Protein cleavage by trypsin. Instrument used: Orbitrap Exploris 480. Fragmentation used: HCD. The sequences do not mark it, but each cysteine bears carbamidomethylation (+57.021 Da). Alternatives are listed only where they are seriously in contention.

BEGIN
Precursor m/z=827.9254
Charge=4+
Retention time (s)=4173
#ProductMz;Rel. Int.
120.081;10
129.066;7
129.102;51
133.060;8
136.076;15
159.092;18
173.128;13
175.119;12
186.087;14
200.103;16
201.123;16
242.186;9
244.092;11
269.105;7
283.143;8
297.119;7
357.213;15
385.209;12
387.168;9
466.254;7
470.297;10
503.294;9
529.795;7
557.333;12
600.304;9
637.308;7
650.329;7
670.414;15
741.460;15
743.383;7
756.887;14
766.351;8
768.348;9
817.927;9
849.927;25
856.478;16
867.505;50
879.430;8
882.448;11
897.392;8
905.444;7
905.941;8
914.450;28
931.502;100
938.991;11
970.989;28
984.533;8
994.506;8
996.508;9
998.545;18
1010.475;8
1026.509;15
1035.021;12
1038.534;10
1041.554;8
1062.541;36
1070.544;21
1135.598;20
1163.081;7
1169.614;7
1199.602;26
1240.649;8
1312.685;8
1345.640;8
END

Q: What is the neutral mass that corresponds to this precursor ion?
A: 3307.672 Da, found by subtracting 1.00728 from the m/z and multiplying the difference by 4.

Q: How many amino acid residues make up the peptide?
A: 29 residues long.

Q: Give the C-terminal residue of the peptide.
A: It is arginine (R).

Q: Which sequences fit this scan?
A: IKDISLADQGQAQLEWAELHMPALM[+15.9949]SIQR - 0.99

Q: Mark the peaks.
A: y1+ (175.119); y4+ (503.294); y5+ (650.329); y8+ (931.502); y8++ (466.254); y9+ (1062.541); y10+ (1199.602); y10++ (600.304); y11+ (1312.685); y13++ (756.887); y14++ (849.927); y15++ (914.450); y16++ (970.989); y17++ (1035.021); y18++ (1070.544); y20++ (1163.081); b2+ (242.186); b3+ (357.213); b4+ (470.297); b5+ (557.333); b6+ (670.414); b8+ (856.478); b9+ (984.533); b10+ (1041.554); b11+ (1169.614); b12+ (1240.649); y8-CH4SO+ (867.505); y9-CH4SO+ (998.545); y10-CH4SO+ (1135.598); y14-CH4SO++ (817.927); y15-CH4SO++ (882.448); y15-H2O++ (905.444); y15-NH3++ (905.941); y16-CH4SO++ (938.991); y17-NH3++ (1026.509); y18-CH4SO++ (1038.534); int IS-CO (173.128); int QG (186.087); int QA (200.103); int IS (201.123); int DQ (244.092); int HM (269.105); int EWA (387.168); Imm-W (159.092)

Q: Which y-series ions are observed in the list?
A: y1, y4, y5, y8, y9, y10, y11, y13, y14, y15, y16, y17, y18 and y20.

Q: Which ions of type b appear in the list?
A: b2, b3, b4, b5, b6, b8, b9, b10, b11 and b12.